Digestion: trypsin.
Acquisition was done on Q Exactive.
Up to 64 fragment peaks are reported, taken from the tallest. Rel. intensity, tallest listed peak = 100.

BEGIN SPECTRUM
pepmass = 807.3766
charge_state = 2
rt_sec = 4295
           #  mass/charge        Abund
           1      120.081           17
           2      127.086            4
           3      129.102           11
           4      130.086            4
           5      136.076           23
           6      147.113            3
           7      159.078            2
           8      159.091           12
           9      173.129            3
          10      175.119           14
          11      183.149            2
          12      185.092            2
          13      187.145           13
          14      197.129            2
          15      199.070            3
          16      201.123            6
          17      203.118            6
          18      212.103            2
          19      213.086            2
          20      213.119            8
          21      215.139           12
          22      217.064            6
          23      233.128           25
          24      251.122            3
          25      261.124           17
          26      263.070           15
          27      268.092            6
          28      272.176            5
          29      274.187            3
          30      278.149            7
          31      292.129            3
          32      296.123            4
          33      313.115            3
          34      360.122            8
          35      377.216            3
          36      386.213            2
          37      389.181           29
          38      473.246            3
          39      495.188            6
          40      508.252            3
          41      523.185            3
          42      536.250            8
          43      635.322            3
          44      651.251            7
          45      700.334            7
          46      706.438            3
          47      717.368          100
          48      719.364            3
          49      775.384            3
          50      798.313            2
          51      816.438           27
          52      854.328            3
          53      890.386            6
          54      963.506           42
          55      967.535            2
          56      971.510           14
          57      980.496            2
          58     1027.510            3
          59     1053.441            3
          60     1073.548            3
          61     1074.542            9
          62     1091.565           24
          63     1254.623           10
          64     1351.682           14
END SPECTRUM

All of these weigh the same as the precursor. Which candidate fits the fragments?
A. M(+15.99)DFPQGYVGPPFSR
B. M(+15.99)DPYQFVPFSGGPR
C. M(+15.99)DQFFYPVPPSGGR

B, that is, M(+15.99)DPYQFVPFSGGPR. Count the b and y ions that match: 3 for A, 14 for B and 4 for C.

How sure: high, 99%
Fragment ions: 717.368 [y7]; 963.506 [y9]; 389.181 [int PYQ]; 816.438 [y8]; 233.128 [int PY-CO]; 1091.565 [y10]; 136.076 [immonium Y]; 120.081 [immonium F]; 261.124 [int PY]; 263.070 [b2]; 175.119 [y1]; 1351.682 [y12]; 1254.623 [y11]; 1074.542 [y10-NH3]; 536.250 [int PYQF]; 360.122 [b3]; 651.251 [b5]; 495.188 [a4]; 296.123 [b3-CH4SO]; 635.322 [int PYQFV]; 199.070 [b2-CH4SO]; 473.246 [y5]; 523.185 [b4]; 1073.548 [y10-H2O]; 292.129 [int YQ]; 213.086 [int DP]; 798.313 [b6]; 185.092 [int DP-CO]; 386.213 [y4]; 212.103 [int GGP]; 197.129 [int VP]